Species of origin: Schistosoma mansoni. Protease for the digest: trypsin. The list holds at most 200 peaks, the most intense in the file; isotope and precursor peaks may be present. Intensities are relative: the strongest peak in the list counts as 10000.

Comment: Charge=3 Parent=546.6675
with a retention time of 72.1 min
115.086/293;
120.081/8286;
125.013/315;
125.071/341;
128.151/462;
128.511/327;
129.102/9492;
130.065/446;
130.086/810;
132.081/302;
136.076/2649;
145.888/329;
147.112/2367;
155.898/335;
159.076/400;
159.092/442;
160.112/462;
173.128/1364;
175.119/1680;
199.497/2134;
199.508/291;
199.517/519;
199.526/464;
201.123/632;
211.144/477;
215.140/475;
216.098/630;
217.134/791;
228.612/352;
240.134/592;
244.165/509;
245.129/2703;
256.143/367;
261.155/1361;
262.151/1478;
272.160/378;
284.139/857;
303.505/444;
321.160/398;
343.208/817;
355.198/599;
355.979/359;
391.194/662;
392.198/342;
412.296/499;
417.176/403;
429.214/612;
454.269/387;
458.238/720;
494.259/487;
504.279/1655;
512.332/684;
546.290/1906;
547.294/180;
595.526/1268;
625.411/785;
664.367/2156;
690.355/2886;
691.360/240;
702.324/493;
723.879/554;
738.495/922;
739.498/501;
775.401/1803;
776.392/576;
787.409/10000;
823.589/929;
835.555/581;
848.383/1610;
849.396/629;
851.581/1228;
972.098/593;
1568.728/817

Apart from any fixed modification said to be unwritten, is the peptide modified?
None.

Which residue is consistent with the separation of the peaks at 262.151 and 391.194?
The match is glutamate (E): gap 129.043, residue mass 129.043.

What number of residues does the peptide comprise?
The peptide is 13 residues long.

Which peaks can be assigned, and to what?
159.092 W immonium
175.119 y1
262.151 y2
391.194 y3
392.198 y3 iso1
429.214 internal WLE
504.279 y4
512.332 b4
625.411 b5
690.355 y5
691.360 y5 iso1
738.495 b6
739.498 b6 iso1
787.409 y6
823.589 a7
851.581 b7

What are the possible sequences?
NRLKLLLPWLESR
Est. probability: 99%

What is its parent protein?
Clathrin heavy chain (A0A3Q0KQD5), residues 854 to 866.

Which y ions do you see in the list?
y1, y2, y3, y4, y5 and y6.